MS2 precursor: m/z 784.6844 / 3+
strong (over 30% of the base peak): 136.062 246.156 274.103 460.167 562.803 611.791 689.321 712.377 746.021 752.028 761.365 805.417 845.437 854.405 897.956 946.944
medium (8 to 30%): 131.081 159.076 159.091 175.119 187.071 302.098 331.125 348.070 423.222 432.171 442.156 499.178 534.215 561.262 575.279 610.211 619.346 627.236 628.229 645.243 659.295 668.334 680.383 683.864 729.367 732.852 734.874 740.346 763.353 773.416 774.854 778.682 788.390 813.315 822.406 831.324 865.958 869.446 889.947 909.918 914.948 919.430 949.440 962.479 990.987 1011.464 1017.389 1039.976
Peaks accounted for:
761.37 → y14^2
854.41 → y15^2
712.38 → y14-H3PO4^2
805.42 → y15-H3PO4^2
946.94 → y17^2
897.96 → y17-H3PO4^2
752.03 → p-H3PO4^3
611.79 → y11^2
562.80 → y11-H3PO4^2
246.16 → y2
460.17 → b5
274.10 → b3
159.08 → b2
668.33 → y12^2
778.68 → p-H2O^3
442.16 → b5-H2O
1039.98 → y19^2
619.35 → y12-H3PO4^2
627.24 → b7-H2O
175.12 → y1
159.09 → Imm-W
645.24 → b7
869.45 → y16-H3PO4^2
831.32 → b8
331.13 → b4
822.41 → y15-CH4SO^2
990.99 → y19-H3PO4^2
499.18 → b6-H2O
909.92 → y16-NH3^2
914.95 → y17-CH4SO^2
432.17 → a5
131.08 → a2
763.35 → p-CH4SO^3
683.86 → y13-H3PO4^2
729.37 → y14-CH4SO^2
962.48 → y18-H3PO4^2
732.85 → y13^2
813.32 → b8-H2O
302.10 → int(DGE)
187.07 → int(GE)
1011.46 → y18^2
1017.39 → b10
Sequence: TGDGEGQWGELPARPVAM[Oxidation]GT[Phospho]AR (confidence 0.99)
Molecular formula: C95H151N30O36PS
Precursor mass error: -2.2 ppm
Bond coverage: 11 of 21
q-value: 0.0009
Protein: Probable magnesium chelatase (PA2942, Q9HZQ5)

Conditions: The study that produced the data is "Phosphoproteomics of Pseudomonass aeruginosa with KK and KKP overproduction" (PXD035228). Sample origin: Pseudomonas aeruginosa PAO1. Digestion of the proteins employed trypsin. Acquisition: HCD on Q Exactive HF.